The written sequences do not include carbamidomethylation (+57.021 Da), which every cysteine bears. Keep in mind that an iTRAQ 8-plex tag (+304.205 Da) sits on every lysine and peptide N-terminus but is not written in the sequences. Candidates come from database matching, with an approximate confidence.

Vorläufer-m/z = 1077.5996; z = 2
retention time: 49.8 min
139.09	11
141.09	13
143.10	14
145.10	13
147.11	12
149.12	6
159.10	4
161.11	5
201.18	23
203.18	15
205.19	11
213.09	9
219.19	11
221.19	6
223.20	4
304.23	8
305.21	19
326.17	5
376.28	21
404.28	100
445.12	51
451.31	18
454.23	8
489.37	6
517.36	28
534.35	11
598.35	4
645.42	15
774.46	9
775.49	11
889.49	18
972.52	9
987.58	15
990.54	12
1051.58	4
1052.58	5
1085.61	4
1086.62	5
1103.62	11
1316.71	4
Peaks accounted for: 213.09 is int PD | 305.21 is whole tag | 326.17 is int LPD | 376.28 is a1 | 404.28 is b1 | 451.31 is y1 | 454.23 is int PDLQ | 489.37 is a2 | 517.36 is b2 | 534.35 is y2-CH4SO | 598.35 is y2 | 645.42 is b3 | 774.46 is b4 | 775.49 is y4-CH4SO | 889.49 is b5 | 972.52 is b6-H2O | 987.58 is y6-CH4SO | 990.54 is b6 | 1051.58 is y6 | 1085.61 is b7-H2O | 1086.62 is b7-H2O+i | 1103.62 is b7
Call: VLQEDTLPDLQM[Oxidation]K - very strong
Modifications: oxidation on M12
Molecular formula: C80[13C]14H160N22[15N]2O30S
Theoretical neutral mass: 2153.1863 Da
Explained intensity: 61%
Bonds covered: 9 of 12
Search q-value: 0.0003
Source protein: Basigin (Bsg, P26453)
Location: 177-189

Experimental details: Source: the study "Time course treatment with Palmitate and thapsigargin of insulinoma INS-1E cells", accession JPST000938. The biological material was derived from Rattus rattus. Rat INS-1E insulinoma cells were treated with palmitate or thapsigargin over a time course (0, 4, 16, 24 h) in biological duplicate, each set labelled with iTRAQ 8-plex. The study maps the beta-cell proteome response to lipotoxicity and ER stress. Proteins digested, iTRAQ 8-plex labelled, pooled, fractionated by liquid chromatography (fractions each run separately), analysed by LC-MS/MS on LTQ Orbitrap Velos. Conditions of this sample: material: INS-1E insulinoma cells; strain: INS-1E. The peptides result from digestion with trypsin. For these measurements the instrument was LTQ Orbitrap Velos and fragmentation was done by HCD.